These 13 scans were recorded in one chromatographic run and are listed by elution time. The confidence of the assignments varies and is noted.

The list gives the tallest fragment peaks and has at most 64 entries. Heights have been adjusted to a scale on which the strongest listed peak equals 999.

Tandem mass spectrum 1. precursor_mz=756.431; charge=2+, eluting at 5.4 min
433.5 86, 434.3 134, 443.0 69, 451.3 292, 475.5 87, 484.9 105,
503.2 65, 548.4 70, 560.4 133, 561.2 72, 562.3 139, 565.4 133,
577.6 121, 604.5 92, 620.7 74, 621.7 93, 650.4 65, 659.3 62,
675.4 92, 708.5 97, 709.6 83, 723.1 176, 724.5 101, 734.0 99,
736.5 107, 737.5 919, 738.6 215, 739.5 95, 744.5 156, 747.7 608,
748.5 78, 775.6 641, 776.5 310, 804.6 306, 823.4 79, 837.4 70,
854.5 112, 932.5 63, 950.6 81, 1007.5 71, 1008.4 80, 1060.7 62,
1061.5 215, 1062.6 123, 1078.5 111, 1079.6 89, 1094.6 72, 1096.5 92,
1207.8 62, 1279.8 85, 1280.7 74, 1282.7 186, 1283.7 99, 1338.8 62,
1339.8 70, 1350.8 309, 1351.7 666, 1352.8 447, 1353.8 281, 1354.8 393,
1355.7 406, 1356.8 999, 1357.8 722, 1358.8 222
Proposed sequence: (+304.21)-EQLEQEK(+304.21)
Posterior probability: 0.70
Ion assignments:
434.3  b1
451.3  y1
562.3  b2
675.4  b3
708.5  y3
747.7  parent-H2O²⁺
837.4  y4
950.6  y5
1060.7  y6-H2O
1061.5  b6
1062.6  b6 iso1
1078.5  y6
1079.6  y6 iso1

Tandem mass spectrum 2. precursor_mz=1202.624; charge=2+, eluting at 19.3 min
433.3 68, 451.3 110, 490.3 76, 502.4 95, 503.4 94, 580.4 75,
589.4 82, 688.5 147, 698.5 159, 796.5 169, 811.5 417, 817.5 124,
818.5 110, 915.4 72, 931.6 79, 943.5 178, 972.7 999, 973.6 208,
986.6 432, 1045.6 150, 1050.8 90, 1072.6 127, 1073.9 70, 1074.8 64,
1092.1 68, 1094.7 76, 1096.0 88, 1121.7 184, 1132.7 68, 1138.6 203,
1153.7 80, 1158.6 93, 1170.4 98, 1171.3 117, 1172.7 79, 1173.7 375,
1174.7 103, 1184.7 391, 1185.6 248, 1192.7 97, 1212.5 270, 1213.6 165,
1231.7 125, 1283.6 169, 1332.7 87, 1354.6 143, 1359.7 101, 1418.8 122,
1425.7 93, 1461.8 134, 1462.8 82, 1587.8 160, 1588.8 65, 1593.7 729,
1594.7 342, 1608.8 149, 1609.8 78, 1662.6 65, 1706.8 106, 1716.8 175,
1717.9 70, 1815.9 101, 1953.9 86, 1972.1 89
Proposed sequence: (+304.21)-GQVVENNSVTEFSEEK(+304.21)
Posterior probability: 0.99
Ion assignments:
433.3  y1-H2O
451.3  y1
490.3  b2
580.4  y2
589.4  b3
688.5  b4
796.5  y4
817.5  b5
931.6  b6
943.5  y5
1045.6  b7
1072.6  y6
1132.7  b8
1173.7  y7
1174.7  y7 iso1
1231.7  b9
1332.7  b10
1359.7  y9
1461.8  b11
1462.8  b11 iso1
1587.8  y11
1588.8  y11 iso1
1608.8  b12
1609.8  b12 iso1
1716.8  y12
1717.9  y12 iso1
1815.9  y13
1953.9  b15

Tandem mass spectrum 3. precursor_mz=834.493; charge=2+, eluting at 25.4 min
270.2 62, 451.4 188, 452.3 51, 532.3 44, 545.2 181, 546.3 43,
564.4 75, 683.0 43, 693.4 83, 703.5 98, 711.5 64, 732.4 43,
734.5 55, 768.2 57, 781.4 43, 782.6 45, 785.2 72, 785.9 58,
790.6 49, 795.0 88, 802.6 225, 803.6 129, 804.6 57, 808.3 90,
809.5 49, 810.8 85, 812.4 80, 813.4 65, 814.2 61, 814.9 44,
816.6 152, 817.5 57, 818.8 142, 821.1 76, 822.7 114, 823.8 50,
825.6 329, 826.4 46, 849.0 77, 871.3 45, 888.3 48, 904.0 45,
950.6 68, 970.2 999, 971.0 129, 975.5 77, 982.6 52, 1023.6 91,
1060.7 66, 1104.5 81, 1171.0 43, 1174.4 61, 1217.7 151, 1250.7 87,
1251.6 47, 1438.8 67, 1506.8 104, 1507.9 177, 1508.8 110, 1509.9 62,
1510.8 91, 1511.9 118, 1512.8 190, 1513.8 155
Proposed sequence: (+304.21)-LNLSQDEIK(+304.21)
Posterior probability: 0.99
Ion assignments:
451.4  y1
452.3  y1 iso1
532.3  b2
564.4  y2
693.4  y3
732.4  b4
790.6  y4-H2O
825.6  parent-H2O²⁺
975.5  b6
1023.6  y6
1104.5  b7
1217.7  b8
1250.7  y8
1251.6  y8 iso1

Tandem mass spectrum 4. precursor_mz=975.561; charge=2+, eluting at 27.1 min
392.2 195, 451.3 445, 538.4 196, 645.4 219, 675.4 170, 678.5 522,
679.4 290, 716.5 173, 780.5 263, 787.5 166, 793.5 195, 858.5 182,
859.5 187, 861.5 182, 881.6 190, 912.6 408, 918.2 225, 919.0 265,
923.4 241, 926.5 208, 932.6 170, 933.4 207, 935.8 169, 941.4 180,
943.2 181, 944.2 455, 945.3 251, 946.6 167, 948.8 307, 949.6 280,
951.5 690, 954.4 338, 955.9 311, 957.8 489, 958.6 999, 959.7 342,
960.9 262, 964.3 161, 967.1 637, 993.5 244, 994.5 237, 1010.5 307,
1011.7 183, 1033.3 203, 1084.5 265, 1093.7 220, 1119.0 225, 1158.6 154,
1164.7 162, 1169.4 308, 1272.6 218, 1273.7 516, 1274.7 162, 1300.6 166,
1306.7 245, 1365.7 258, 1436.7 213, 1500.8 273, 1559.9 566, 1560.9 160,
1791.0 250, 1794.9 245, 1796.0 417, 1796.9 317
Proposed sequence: (+304.21)-SPGVAAAVAEDGGLK(+304.21)
Posterior probability: 0.99
Ion assignments:
392.2  b1
451.3  y1
645.4  b4
678.5  y4
679.4  y4 iso1
716.5  b5
787.5  b6
793.5  y5
858.5  b7
957.8  b8
993.5  y7
1272.6  b11

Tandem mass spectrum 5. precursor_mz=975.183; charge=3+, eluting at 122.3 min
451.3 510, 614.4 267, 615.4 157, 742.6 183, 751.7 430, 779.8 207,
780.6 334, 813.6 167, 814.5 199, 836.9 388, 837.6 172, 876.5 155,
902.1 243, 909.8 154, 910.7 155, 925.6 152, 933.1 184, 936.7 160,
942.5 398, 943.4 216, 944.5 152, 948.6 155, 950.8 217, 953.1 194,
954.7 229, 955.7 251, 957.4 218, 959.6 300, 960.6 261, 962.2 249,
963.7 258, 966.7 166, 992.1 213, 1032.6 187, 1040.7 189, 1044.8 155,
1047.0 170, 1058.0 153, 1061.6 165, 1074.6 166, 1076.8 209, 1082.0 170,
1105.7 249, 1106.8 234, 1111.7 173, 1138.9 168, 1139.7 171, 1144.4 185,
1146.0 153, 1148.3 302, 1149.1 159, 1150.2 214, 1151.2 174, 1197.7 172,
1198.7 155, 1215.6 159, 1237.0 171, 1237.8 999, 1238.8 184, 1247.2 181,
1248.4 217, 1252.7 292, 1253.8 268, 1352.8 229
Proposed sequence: (+304.21)-NGPSLTEALENAGIFYEAQYK(+304.21)
Posterior probability: 0.90
Ion assignments:
451.3  y1
614.4  y2
742.6  y3 or b12-H2O²⁺
751.7  b12²⁺
813.6  y4
836.9  b14²⁺
925.6  y13²⁺ or y5-NH3
942.5  y5
943.4  y5 iso1
1074.6  b8
1105.7  y6
1252.7  y7
1253.8  y7 iso1

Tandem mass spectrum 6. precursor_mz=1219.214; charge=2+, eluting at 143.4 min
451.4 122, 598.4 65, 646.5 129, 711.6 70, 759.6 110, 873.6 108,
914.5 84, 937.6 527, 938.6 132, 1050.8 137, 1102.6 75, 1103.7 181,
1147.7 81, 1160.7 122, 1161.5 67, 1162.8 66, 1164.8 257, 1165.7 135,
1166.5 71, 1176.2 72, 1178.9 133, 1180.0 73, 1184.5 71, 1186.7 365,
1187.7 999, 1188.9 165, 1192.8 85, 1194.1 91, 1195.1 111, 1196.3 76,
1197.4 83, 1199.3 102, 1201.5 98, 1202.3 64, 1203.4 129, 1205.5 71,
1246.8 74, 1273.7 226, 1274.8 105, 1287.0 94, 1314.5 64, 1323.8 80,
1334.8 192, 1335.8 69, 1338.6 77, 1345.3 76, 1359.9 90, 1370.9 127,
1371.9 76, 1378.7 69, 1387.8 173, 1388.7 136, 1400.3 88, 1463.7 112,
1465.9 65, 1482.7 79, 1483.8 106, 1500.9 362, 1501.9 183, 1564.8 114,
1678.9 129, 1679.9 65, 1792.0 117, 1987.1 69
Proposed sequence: (+304.21)-ELVLNTEGINLPELFK(+304.21)
Posterior probability: 0.99
Ion assignments:
451.4  y1
598.4  y2
646.5  b3
711.6  y3
759.6  b4
873.6  b5
937.6  y5
938.6  y5 iso1
1050.8  y6
1103.7  b7
1147.7  y7-NH3
1160.7  b8
1164.8  y7
1165.7  y7 iso1
1273.7  b9
1274.8  b9 iso1
1334.8  y9
1335.8  y9 iso1
1387.8  b10
1388.7  b10 iso1
1463.7  y10
1482.7  b11-H2O
1483.8  b11-NH3
1500.9  b11
1501.9  b11 iso1
1564.8  y11
1678.9  y12
1679.9  y12 iso1
1792.0  y13
1987.1  b15

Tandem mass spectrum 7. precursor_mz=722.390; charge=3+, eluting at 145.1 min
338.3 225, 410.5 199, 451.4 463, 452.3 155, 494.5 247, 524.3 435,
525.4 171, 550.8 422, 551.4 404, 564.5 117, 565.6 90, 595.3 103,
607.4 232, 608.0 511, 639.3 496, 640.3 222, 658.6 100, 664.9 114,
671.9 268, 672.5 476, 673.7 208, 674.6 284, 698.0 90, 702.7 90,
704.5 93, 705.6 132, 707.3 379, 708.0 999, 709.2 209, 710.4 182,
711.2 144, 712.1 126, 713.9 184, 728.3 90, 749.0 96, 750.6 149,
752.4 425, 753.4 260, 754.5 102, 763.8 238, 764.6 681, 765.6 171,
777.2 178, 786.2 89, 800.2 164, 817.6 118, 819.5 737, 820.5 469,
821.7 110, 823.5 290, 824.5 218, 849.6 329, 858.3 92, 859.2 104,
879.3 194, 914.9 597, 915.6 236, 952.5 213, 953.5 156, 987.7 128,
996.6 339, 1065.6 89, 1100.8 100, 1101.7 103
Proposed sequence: (+304.21)-FGPNVPALLEAIDDAYR
Posterior probability: 0.99
Ion assignments:
338.3  y2
524.3  y4
525.4  y4 iso1
550.8  b8²⁺
607.4  b9²⁺
639.3  y5
640.3  y5 iso1
671.9  b10²⁺
707.3  b11²⁺
752.4  y6
753.4  y6 iso1
819.5  b5
820.5  b5 iso1
823.5  y7
879.3  b14²⁺
914.9  b15²⁺
952.5  y8
953.5  y8 iso1
1065.6  y9
1100.8  b8

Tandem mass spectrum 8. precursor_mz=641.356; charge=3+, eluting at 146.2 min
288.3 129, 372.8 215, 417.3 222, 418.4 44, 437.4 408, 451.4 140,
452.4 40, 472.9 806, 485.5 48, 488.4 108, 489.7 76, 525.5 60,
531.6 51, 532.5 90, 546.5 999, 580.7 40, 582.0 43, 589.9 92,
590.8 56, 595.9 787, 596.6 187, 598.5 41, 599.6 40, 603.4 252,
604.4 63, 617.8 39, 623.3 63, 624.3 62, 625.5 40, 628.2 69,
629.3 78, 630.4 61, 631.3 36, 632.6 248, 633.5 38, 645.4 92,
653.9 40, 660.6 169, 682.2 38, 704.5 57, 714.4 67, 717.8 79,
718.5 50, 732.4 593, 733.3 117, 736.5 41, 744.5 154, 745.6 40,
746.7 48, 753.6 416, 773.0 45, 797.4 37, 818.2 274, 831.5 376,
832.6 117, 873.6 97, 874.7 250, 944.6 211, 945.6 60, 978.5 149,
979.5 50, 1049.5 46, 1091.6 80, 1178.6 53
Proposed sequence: (+304.21)-LNLVEAFVEDAELR
Posterior probability: 0.99
Ion assignments:
288.3  y2
372.8  b4²⁺
417.3  y3
437.4  b5²⁺
472.9  b6²⁺
488.4  y4
525.5  y9²⁺
532.5  b2
546.5  b7²⁺
589.9  y10²⁺
595.9  b8²⁺
603.4  y5
604.4  y5 iso1
645.4  b3
660.6  b9²⁺
714.4  y6-H2O
732.4  y6
733.3  y6 iso1
744.5  b4
745.6  b4 iso1
753.6  b11²⁺
818.2  b12²⁺
831.5  y7
832.6  y7 iso1
873.6  b5
874.7  b13²⁺
944.6  b6
945.6  b6 iso1
978.5  y8
979.5  y8 iso1
1049.5  y9
1091.6  b7
1178.6  y10

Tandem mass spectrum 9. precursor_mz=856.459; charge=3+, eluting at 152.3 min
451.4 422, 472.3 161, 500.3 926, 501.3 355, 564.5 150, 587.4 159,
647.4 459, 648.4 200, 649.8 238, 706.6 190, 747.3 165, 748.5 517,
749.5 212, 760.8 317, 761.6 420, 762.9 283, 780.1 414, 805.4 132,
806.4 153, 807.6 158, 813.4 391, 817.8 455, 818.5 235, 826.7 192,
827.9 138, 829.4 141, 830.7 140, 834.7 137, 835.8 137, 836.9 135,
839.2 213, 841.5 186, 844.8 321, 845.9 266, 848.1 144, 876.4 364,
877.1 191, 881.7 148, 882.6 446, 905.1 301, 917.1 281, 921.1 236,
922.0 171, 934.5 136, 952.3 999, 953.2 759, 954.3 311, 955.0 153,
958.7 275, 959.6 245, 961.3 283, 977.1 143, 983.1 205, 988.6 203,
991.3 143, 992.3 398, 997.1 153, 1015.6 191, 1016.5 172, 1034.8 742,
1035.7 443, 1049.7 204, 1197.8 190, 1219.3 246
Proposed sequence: (+304.21)-ETNVPISFSQLLESAFPEVR
Posterior probability: 0.90
Ion assignments:
500.3  y4
501.3  y4 iso1
647.4  y5
648.4  y5 iso1
748.5  b4
749.5  b4 iso1
760.8  b11²⁺
805.4  y7 or y14²⁺
817.8  b12²⁺
934.5  y8
958.7  b6
961.3  b15²⁺
1034.8  b16²⁺

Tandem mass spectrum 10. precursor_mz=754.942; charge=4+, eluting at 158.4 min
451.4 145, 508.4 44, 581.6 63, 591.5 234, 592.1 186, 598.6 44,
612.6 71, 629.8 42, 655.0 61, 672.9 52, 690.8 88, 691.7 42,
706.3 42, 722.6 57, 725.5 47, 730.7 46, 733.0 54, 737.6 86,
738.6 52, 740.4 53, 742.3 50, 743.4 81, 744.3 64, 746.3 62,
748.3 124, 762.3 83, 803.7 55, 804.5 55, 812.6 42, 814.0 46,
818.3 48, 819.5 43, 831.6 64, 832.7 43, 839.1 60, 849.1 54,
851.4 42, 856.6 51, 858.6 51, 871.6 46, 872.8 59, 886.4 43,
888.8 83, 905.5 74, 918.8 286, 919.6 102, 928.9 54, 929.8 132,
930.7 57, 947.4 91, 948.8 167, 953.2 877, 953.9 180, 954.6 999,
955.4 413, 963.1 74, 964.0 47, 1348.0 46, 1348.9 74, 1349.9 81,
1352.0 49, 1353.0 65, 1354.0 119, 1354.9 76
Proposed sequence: (+304.21)-GGYK(+304.21)FFADLLDYIK(+304.21)ALNR
Posterior probability: 0.98
Ion assignments:
591.5  y7²⁺
690.8  b7²⁺
748.3  b8²⁺
762.3  y10²⁺
804.5  b9²⁺
905.5  y5
918.8  b11²⁺

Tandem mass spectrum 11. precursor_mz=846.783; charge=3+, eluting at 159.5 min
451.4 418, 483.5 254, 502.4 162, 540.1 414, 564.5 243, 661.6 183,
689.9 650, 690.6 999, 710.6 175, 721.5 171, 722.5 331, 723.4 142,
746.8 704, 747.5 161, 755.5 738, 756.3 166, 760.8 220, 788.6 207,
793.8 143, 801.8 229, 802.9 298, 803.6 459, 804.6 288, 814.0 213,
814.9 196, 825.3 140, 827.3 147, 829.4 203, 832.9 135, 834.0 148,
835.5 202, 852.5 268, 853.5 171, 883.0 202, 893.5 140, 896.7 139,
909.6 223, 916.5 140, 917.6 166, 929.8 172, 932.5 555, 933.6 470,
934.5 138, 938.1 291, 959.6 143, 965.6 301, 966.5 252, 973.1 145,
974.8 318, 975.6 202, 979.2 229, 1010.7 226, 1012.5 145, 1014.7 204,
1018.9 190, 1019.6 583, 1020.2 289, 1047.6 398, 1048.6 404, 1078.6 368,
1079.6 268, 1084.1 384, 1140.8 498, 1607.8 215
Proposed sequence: (+304.21)-ESSLMLLDQGLDPLGYEIQL
Posterior probability: 0.90
Ion assignments:
483.5  b6²⁺
502.4  y4
661.6  b9²⁺
689.9  b10²⁺
721.5  b4
722.5  y6
723.4  y6 iso1
746.8  b11²⁺
835.5  y7
852.5  b5 or b13²⁺
932.5  y8
965.6  b6
1047.6  y9
1078.6  b7
1079.6  b7 iso1

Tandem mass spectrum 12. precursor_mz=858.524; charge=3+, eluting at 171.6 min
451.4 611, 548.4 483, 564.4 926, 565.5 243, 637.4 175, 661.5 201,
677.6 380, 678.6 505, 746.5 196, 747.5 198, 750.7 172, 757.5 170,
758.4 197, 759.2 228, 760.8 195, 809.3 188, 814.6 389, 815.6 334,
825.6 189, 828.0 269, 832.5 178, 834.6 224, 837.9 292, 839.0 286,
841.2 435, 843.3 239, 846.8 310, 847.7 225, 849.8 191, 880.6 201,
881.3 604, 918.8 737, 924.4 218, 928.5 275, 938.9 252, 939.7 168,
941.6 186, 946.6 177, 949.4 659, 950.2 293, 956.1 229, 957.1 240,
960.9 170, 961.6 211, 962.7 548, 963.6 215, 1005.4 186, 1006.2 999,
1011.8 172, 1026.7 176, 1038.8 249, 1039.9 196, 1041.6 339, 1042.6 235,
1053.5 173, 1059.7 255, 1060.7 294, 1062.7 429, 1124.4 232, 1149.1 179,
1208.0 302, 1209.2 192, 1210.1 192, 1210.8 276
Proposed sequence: (+304.21)-NLTILSLPEDVLFHILK(+304.21)
Posterior probability: 0.99
Ion assignments:
451.4  y1
564.4  y2
565.5  y2 iso1
677.6  y3
746.5  b4
750.7  b11²⁺
814.6  y4
880.6  b13²⁺
946.6  b6
949.4  b14²⁺
961.6  y5
1059.7  b7

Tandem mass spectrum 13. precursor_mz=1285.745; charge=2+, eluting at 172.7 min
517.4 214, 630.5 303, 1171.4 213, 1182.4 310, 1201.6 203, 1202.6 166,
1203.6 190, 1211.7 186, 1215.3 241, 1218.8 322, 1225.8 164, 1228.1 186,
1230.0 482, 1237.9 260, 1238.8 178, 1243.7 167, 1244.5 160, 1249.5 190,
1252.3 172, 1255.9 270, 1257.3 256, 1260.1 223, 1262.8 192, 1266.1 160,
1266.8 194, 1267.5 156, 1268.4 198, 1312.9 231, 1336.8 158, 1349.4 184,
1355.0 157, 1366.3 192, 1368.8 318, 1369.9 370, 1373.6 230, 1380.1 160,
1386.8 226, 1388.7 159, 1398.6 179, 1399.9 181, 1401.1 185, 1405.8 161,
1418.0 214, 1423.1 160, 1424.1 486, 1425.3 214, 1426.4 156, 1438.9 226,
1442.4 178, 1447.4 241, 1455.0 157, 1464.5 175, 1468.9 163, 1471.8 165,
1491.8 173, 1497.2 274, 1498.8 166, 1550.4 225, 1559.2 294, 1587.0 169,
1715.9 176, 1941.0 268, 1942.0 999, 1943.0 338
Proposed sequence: (+304.21)-VLLPEGGITAIVEFLEPLEAR
Posterior probability: 0.90
Ion assignments:
517.4  b2
630.5  b3
1237.9  b10-H2O
1238.8  b10-H2O iso1
1255.9  b10
1368.8  b11
1386.8  y12
1941.0  y18

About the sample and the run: Sample: Homo sapiens. Protease used: trypsin. Mass spectrometer: Orbitrap Fusion Lumos. Fragmentation method: CID. Low-resolution MS/MS; allow 0.5 m/z on fragment masses.